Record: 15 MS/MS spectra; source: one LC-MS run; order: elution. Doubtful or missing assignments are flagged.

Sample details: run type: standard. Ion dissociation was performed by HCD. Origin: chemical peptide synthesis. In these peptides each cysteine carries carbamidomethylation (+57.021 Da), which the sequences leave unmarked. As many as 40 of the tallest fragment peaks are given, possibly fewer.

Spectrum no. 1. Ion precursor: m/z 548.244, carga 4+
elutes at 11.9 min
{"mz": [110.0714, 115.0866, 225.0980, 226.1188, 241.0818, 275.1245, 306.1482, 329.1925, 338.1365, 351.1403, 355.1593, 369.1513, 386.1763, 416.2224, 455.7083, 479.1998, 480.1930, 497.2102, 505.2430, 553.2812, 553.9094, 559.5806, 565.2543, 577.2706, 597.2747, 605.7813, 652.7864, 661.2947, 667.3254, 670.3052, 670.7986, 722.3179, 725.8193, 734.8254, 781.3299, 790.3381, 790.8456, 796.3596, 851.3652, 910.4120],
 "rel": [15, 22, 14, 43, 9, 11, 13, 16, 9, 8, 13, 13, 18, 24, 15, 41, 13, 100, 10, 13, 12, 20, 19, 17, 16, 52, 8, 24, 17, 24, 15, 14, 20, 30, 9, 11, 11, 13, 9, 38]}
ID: HSGSQPQEEGGSVNENHSGPR, probability 99%
Mods: none; Bond coverage: 13 of 20
Peak annotations:
329.1925 y3
416.2224 y4
553.2812 y5
667.3254 y6
910.4120 y8
455.7083 y8^2
505.2430 y9^2
577.2706 y11^2
605.7813 y12^2
670.3052 y13^2
734.8254 y14^2
565.2543 y16^3
225.0980 b2
369.1513 b4
497.2102 b5
722.3179 b7
851.3652 b8
661.2947 y13-H2O^2
725.8193 y14-H2O^2
790.3381 y15-NH3^2
351.1403 b4-H2O
479.1998 b5-H2O
226.1188 int(QP)
355.1593 int(PQE)
110.0714 imm(H)
790.8456 y15-NH3^2 iso1

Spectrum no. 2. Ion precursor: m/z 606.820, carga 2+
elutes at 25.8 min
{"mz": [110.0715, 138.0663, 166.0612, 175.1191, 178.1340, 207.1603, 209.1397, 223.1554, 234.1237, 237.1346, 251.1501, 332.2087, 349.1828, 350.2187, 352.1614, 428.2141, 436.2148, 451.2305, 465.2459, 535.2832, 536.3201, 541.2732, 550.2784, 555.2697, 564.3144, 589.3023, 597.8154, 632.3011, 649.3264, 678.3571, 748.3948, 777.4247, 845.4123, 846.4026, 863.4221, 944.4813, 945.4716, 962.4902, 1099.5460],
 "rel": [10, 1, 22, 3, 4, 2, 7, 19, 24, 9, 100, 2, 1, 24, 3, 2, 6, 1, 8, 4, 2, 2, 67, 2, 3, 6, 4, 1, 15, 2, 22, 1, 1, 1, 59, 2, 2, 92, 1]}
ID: LHVDVNVSSSR, probability 99%
Mods: none; Bond coverage: 9 of 10
Peak annotations:
175.1191 y1
349.1828 y3
436.2148 y4
535.2832 y5
649.3264 y6
748.3948 y7
863.4221 y8
962.4902 y9
1099.5460 y10
550.2784 y10^2
251.1501 b2
350.2187 b3
465.2459 b4
564.3144 b5
678.3571 b6
777.4247 b7
632.3011 y6-NH3
845.4123 y8-H2O
846.4026 y8-NH3
944.4813 y9-H2O
945.4716 y9-NH3
541.2732 y10-H2O^2
332.2087 b3-H2O
223.1554 a2
536.3201 a5
597.8154 precursor-H2O^2
209.1397 int(HV-CO)
237.1346 int(HV)
352.1614 int(HVD)
428.2141 int(VDVN)
451.2305 int(HVDV)
110.0715 imm(H)

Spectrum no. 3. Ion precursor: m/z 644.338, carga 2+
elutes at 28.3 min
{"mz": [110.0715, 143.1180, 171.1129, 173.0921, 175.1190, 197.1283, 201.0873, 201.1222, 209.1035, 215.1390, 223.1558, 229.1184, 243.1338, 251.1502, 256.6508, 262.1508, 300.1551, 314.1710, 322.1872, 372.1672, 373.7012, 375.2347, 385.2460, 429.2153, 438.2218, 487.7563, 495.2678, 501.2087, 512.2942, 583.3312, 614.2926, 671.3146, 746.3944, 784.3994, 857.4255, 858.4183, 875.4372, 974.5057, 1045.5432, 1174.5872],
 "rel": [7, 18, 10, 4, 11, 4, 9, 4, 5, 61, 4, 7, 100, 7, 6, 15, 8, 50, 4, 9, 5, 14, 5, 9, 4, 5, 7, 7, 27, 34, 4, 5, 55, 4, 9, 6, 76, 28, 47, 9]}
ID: LEAVEYAHISR, probability 99%
Mods: none; Bond coverage: 10 of 10
Peak annotations:
175.1190 y1
262.1508 y2
375.2347 y3
512.2942 y4
583.3312 y5
746.3944 y6
373.7012 y6^2
875.4372 y7
438.2218 y7^2
974.5057 y8
487.7563 y8^2
1045.5432 y9
1174.5872 y10
243.1338 b2
314.1710 b3
495.2678 y4-NH3
857.4255 y7-H2O
858.4183 y7-NH3
429.2153 y7-H2O^2
215.1390 a2
143.1180 int(AV-CO)
171.1129 int(AV)
173.0921 int(EA-CO)
201.0873 int(EA)
201.1222 int(IS)
209.1035 int(AH)
223.1558 int(HI-CO)
229.1184 int(VE)
251.1502 int(HI)
300.1551 int(EAV)
322.1872 int(AHI)
372.1672 int(YAH)
501.2087 int(EYAH)
110.0715 imm(H)

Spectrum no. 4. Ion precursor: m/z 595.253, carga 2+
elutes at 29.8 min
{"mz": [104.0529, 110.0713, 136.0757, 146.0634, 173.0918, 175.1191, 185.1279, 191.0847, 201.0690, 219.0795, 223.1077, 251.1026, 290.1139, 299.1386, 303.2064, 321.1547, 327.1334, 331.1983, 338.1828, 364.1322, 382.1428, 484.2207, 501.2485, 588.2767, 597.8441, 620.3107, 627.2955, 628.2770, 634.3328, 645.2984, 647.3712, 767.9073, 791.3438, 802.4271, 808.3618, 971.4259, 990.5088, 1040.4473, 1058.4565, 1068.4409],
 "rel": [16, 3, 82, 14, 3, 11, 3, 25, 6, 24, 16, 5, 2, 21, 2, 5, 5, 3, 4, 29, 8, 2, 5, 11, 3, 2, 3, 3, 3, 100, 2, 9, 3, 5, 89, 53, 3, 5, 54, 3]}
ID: MSYYGSYYR, probability 99%
Mods: none; Bond coverage: 8 of 8
Peak annotations:
175.1191 y1
338.1828 y2
501.2485 y3
588.2767 y4
645.2984 y5
808.3618 y6
971.4259 y7
1058.4565 y8
219.0795 b2
382.1428 b3
321.1547 y2-NH3
484.2207 y3-NH3
628.2770 y5-NH3
1040.4473 y8-H2O
201.0690 b2-H2O
364.1322 b3-H2O
191.0847 a2
223.1077 int(SY-CO)
251.1026 int(SY)
299.1386 int(YY-CO)
327.1334 int(YY)
104.0529 imm(M)
136.0757 imm(Y)

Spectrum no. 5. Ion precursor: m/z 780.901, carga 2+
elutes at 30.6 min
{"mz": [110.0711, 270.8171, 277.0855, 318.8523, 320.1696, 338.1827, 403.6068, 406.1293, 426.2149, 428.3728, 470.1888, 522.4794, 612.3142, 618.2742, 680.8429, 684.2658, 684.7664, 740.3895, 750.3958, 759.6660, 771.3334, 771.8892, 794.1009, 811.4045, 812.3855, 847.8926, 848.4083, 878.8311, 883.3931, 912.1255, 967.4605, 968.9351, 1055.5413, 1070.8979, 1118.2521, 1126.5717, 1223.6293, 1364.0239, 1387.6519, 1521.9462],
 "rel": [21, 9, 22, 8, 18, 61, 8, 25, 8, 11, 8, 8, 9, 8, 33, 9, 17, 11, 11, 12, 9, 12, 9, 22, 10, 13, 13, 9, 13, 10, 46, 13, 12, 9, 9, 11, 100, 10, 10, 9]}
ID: SLHPAMLPAADGAGPR, probability 90%
Mods: none; Bond coverage: 5 of 15
Peak annotations:
811.4045 y9
1055.5413 y11
1126.5717 y12
1223.6293 y13
612.3142 y13^2
680.8429 y14^2
338.1827 b3
750.3958 b7
320.1696 b3-H2O
771.8892 precursor-H2O^2
110.0711 imm(H)

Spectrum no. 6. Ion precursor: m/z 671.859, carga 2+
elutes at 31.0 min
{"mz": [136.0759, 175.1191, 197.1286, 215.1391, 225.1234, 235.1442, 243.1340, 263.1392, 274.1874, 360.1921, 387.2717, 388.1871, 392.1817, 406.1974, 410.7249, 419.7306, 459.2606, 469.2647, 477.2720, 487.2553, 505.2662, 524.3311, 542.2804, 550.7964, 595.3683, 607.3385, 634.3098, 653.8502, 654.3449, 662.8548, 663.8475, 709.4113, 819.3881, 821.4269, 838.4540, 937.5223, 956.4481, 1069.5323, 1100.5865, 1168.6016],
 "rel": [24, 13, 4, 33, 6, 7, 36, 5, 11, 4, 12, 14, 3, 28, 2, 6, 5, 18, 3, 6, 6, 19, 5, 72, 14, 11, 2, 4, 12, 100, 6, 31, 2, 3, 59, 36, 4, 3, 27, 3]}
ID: ELYVENAHLVR, probability 99%
Mods: none; Bond coverage: 10 of 10
Peak annotations:
175.1191 y1
274.1874 y2
387.2717 y3
524.3311 y4
595.3683 y5
709.4113 y6
838.4540 y7
419.7306 y7^2
937.5223 y8
469.2647 y8^2
1100.5865 y9
550.7964 y9^2
607.3385 y10^2
243.1340 b2
406.1974 b3
505.2662 b4
634.3098 b5
819.3881 b7
956.4481 b8
1069.5323 b9
1168.6016 b10
821.4269 y7-NH3
410.7249 y7-H2O^2
542.2804 y9-NH3^2
225.1234 b2-H2O
388.1871 b3-H2O
487.2553 b4-H2O
215.1391 a2
477.2720 a4
662.8548 precursor-H2O^2
235.1442 int(YV-CO)
263.1392 int(YV)
392.1817 int(YVE)
136.0759 imm(Y)

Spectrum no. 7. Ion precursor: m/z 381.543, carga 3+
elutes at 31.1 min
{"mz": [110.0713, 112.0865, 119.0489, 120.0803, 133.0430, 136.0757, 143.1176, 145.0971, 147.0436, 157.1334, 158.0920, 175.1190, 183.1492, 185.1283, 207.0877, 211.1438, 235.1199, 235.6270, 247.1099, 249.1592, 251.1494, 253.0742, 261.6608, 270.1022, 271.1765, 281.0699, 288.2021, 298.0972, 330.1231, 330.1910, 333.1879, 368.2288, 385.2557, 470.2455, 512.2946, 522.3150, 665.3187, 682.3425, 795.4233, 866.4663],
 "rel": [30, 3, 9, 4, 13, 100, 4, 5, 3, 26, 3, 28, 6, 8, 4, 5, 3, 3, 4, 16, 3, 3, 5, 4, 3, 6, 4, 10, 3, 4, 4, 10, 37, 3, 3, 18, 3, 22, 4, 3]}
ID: YLAICHPLR, probability 99%
Mods: only the fixed ones; Bond coverage: 7 of 8
Peak annotations:
175.1190 y1
288.2021 y2
385.2557 y3
522.3150 y4
261.6608 y4^2
682.3425 y5
795.4233 y6
866.4663 y7
158.0920 y1-NH3
271.1765 y2-NH3
368.2288 y3-NH3
665.3187 y5-NH3
249.1592 a2
157.1334 int(LA-CO)
183.1492 int(PL-CO)
185.1283 int(LA)
211.1438 int(PL)
235.1199 int(HP)
270.1022 int(CH-CO)
298.0972 int(CH)
110.0713 imm(H)
112.0865 imm(R-NH3)
133.0430 imm(C(cam))
136.0757 imm(Y)

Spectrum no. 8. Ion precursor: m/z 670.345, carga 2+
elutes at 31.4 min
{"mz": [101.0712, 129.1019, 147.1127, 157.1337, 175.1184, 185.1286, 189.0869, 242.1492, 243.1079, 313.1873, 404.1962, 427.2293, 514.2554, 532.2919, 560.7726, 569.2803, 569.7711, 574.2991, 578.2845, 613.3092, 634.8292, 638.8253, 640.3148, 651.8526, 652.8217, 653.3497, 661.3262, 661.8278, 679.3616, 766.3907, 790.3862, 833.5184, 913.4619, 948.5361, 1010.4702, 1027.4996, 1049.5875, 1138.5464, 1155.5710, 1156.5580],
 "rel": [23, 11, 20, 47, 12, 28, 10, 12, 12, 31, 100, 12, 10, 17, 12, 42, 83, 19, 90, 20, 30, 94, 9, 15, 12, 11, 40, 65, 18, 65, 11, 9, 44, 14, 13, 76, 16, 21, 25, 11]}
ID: ALQNFSFKPCK, probability 99%
Mods: only the fixed ones; Bond coverage: 9 of 10
Peak annotations:
147.1127 y1
404.1962 y3
532.2919 y4
679.3616 y5
766.3907 y6
913.4619 y7
1027.4996 y8
514.2554 y8^2
1155.5710 y9
578.2845 y9^2
634.8292 y10^2
185.1286 b2
313.1873 b3
427.2293 b4
574.2991 b5
661.3262 b6
129.1019 y1-H2O
1010.4702 y8-NH3
1138.5464 y9-NH3
569.2803 y9-H2O^2
569.7711 y9-NH3^2
790.3862 b7-H2O
157.1337 a2
661.8278 precursor-NH3^2
242.1492 int(LQ)
243.1079 int(QN)
101.0712 imm(Q)

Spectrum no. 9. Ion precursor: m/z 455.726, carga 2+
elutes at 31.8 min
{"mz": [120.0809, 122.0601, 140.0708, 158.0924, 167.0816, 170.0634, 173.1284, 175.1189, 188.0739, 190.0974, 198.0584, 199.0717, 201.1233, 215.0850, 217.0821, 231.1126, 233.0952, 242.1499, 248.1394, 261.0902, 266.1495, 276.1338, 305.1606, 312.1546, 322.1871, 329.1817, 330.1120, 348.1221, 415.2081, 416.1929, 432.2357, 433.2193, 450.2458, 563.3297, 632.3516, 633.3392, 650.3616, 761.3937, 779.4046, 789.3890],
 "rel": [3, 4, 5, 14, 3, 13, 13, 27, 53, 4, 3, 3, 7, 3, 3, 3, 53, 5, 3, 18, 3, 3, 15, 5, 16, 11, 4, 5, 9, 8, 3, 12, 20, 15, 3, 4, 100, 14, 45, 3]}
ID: MESLQFR, probability 99%
Mods: none; Bond coverage: 6 of 6
Peak annotations:
175.1189 y1
322.1871 y2
450.2458 y3
563.3297 y4
650.3616 y5
779.4046 y6
261.0902 b2
348.1221 b3
158.0924 y1-NH3
305.1606 y2-NH3
432.2357 y3-H2O
433.2193 y3-NH3
632.3516 y5-H2O
633.3392 y5-NH3
761.3937 y6-H2O
330.1120 b3-H2O
233.0952 a2
173.1284 int(SL-CO)
199.0717 int(ES-H2O)
201.1233 int(SL)
217.0821 int(ES)
242.1499 int(LQ)
248.1394 int(QF-CO)
276.1338 int(QF)
329.1817 int(SLQ)
120.0809 imm(F)

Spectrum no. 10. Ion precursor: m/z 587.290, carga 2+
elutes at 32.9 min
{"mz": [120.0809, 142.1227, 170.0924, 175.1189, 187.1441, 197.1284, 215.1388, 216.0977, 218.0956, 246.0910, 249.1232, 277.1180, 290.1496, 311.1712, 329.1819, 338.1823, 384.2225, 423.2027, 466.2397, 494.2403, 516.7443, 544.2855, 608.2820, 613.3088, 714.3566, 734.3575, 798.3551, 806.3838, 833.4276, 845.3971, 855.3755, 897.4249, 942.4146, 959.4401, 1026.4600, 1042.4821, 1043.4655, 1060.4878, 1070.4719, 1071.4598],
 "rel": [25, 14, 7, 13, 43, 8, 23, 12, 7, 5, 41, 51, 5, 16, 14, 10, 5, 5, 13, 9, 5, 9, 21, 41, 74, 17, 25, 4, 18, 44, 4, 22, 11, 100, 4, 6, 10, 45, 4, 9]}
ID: ITNMTFQYR, probability 99%
Mods: none; Bond coverage: 8 of 8
Peak annotations:
175.1189 y1
338.1823 y2
466.2397 y3
613.3088 y4
714.3566 y5
845.3971 y6
423.2027 y6^2
959.4401 y7
1060.4878 y8
215.1388 b2
329.1819 b3
942.4146 y7-NH3
1042.4821 y8-H2O
1043.4655 y8-NH3
197.1284 b2-H2O
311.1712 b3-H2O
187.1441 a2
216.0977 int(TN)
218.0956 int(NM-CO)
246.0910 int(NM)
249.1232 int(TF)
120.0809 imm(F)

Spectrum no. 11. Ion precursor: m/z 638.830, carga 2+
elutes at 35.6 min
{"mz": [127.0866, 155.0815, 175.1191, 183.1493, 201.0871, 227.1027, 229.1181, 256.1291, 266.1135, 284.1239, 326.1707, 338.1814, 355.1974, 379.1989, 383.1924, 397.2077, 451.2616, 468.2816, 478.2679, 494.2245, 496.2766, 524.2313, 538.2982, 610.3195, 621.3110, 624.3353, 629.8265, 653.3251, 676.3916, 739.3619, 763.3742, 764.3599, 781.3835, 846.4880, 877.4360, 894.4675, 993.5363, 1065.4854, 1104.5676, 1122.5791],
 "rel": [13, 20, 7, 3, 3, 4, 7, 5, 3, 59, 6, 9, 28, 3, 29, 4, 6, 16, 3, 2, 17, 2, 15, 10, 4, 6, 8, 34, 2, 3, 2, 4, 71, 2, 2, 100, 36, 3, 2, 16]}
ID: GPEVLQDSLYR, probability 99%
Mods: none; Bond coverage: 10 of 10
Peak annotations:
175.1191 y1
338.1814 y2
451.2616 y3
538.2982 y4
653.3251 y5
781.3835 y6
894.4675 y7
993.5363 y8
1122.5791 y9
610.3195 y10^2
155.0815 b2
284.1239 b3
383.1924 b4
496.2766 b5
624.3353 b6
739.3619 b7
763.3742 y6-H2O
764.3599 y6-NH3
877.4360 y7-NH3
1104.5676 y9-H2O
266.1135 b3-H2O
478.2679 b5-H2O
127.0866 a2
256.1291 a3
355.1974 a4
468.2816 a5
629.8265 precursor-H2O^2
227.1027 int(PE)
229.1181 int(EV)
326.1707 int(PEV)

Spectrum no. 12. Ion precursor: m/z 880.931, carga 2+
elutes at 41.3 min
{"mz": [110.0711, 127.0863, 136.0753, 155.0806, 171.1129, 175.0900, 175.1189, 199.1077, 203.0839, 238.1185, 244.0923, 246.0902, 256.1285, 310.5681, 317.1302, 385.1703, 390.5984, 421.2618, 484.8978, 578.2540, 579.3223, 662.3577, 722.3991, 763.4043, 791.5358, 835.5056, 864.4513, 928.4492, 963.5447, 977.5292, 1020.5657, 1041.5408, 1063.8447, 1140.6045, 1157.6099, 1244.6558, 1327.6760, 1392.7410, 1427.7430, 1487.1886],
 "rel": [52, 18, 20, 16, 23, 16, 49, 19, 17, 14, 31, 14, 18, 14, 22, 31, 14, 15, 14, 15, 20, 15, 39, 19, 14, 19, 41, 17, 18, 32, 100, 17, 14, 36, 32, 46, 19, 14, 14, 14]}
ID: AMNEASHGQLGMLVFR, probability 99%
Mods: none; Bond coverage: 9 of 15
Peak annotations:
175.1189 y1
421.2618 y3
722.3991 y6
963.5447 y8
1020.5657 y9
1157.6099 y10
579.3223 y10^2
1244.6558 y11
203.0839 b2
317.1302 b3
1140.6045 y10-NH3
175.0900 a2
171.1129 int(LG)
244.0923 int(NE)
246.0902 int(MN)
110.0711 imm(H)

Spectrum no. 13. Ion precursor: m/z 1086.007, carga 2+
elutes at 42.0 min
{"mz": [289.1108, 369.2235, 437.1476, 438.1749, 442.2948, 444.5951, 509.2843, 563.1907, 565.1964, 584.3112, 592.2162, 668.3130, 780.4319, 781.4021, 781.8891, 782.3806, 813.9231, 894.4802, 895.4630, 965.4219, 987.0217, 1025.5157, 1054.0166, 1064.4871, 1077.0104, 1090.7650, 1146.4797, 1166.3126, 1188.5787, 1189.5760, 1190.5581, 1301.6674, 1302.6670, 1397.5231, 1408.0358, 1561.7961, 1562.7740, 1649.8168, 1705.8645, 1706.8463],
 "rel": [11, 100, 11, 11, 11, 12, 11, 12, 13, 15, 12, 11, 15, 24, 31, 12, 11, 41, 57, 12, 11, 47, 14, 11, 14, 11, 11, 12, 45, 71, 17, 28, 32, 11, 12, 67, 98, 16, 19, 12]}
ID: MNGYGSPYLYMGGPVSQPPR, probability 90%
Mods: none; Bond coverage: 9 of 19
Peak annotations:
369.2235 y3
584.3112 y5
780.4319 y7
894.4802 y9
1025.5157 y10
1188.5787 y11
1301.6674 y12
1561.7961 y14
781.4021 y14^2
1705.8645 y16
1146.4797 b10
592.2162 b6-H2O
965.4219 b9-H2O
1077.0104 precursor-H2O^2
668.3130 int(PYLYM)
1302.6670 y12 iso1

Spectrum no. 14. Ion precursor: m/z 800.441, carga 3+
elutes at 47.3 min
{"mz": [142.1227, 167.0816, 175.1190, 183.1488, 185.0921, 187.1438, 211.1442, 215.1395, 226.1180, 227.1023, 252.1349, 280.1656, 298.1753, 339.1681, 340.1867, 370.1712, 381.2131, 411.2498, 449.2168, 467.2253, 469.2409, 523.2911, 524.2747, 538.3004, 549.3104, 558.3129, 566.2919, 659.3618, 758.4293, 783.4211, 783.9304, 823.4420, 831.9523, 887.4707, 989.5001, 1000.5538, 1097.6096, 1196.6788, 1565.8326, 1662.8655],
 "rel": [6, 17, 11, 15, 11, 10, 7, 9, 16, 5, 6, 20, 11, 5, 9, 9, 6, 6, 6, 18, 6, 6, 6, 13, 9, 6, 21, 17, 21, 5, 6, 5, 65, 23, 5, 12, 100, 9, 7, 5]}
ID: ITPSLPQPPGSQVPLEVTFHVR, probability 99%
Mods: none; Bond coverage: 12 of 21
Peak annotations:
175.1190 y1
411.2498 y3
558.3129 y4
659.3618 y5
758.4293 y6
887.4707 y7
1000.5538 y8
1097.6096 y9
549.3104 y9^2
1196.6788 y10
1565.8326 y14
783.4211 y14^2
831.9523 y15^2
215.1395 b2
823.4420 y15-NH3^2
381.2131 b4-H2O
187.1438 a2
167.0816 int(PS-H2O)
183.1488 int(LP-CO)
185.0921 int(PS)
211.1442 int(LP)
226.1180 int(PQ)
252.1349 int(PPG)
280.1656 int(PSL-H2O)
298.1753 int(PSL)
339.1681 int(PPGS)
340.1867 int(PLE)
370.1712 int(PGSQ)
467.2253 int(PPGSQ)
469.2409 int(PGSQV)
523.2911 int(PSLPQ)
566.2919 int(PPGSQV)

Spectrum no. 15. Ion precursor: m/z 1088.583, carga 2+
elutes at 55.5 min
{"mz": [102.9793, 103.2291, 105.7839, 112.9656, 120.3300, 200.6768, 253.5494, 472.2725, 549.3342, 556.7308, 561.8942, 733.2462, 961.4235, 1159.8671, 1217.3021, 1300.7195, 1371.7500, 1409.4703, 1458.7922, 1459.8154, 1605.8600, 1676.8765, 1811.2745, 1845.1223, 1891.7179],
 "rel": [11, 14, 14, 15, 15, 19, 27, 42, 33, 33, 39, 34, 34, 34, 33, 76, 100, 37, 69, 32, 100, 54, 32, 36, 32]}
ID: EGSLLAFSAAETVQASLVGAVR, probability 60%
Peak annotations:
1300.7195 y13
1371.7500 y14
1458.7922 y15
1605.8600 y16
1676.8765 y17